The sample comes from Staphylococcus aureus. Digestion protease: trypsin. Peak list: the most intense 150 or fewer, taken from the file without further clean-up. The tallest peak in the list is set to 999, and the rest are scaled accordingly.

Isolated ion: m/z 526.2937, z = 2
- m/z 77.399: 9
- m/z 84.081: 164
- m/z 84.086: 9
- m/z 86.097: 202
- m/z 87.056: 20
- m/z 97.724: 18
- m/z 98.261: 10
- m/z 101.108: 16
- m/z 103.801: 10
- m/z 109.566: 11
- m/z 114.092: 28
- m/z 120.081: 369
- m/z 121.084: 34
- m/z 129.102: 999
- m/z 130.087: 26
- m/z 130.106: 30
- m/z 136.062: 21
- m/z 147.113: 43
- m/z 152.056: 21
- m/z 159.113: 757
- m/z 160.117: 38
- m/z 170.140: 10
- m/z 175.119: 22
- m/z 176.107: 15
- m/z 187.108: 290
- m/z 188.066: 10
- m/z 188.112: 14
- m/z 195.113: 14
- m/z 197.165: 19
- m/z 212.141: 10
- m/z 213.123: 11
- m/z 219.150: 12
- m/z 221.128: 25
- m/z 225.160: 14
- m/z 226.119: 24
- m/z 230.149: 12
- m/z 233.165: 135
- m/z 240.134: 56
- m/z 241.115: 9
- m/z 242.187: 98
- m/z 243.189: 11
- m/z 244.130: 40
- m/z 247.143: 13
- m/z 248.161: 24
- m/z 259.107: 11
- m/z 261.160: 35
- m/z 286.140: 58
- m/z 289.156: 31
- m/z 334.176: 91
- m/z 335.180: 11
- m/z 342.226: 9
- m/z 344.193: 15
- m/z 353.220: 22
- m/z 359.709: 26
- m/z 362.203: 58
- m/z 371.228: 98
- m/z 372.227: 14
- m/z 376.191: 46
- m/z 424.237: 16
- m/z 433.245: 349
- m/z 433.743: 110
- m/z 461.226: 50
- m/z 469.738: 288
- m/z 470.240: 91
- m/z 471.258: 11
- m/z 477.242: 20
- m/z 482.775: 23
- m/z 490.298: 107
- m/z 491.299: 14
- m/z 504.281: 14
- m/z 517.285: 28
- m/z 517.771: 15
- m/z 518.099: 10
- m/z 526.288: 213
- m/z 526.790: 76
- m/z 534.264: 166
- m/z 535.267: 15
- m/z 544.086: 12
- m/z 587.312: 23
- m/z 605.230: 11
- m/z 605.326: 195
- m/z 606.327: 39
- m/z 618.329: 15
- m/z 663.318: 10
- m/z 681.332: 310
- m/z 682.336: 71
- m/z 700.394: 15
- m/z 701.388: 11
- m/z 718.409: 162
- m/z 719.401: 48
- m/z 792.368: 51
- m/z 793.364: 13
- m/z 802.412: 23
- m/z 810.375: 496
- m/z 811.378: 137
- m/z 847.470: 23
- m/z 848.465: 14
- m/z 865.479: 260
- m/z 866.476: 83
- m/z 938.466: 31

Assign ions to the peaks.
- y1 +K, 147.113
- y2 +T, 248.161
- y3 +N, 362.203
- y4 +K, 490.298
- y5 +D, 605.326
- y6 +I, 718.409
- y6++, 359.709
- y7 +F, 865.479
- y7++, 433.245
- y8++ +V, 482.775
- b2 +SV, 187.108
- b3 +F, 334.176
- y1-H2O, 129.102
- y1-NH3, 130.087
- y2-H2O, 230.149
- y3-H2O, 344.193
- y5-H2O, 587.312
- y6-H2O, 700.394
- y6-NH3, 701.388
- y7-H2O, 847.470
- y7-H2O++, 424.237
- a2, 159.113
- prec-H2O++, 517.285
- int(VF-CO), 219.150
- int(FI-CO), 233.165
- int(DK), 244.130
- int(VF), 247.143
- int(FI), 261.160
- int(IDKN), 471.258
- int(FIDK), 504.281
- Imm-K-NH3, 84.081
- Imm-L/I, 86.097
- Imm-N, 87.056
- Imm-K, 101.108
- Imm-F, 120.081
- Imm-F isotope, 121.084
- y1-H2O isotope, 130.106
- a2 isotope, 160.117
- b2 isotope, 188.112
- b3 isotope, 335.180
- y7++ isotope, 433.743
- y4 isotope, 491.299
- y5 isotope, 606.327
- y7 isotope, 866.476

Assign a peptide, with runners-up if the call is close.
SVFIDKNTK (0.99)
Likely interfering peptide: IKEFGTSNR, 2+, precursor 526.28. Ions: y1 175.119, b2 242.187, b3 371.228, y4 477.242, y5 534.264, y6 681.332, y7 810.375, y8 938.466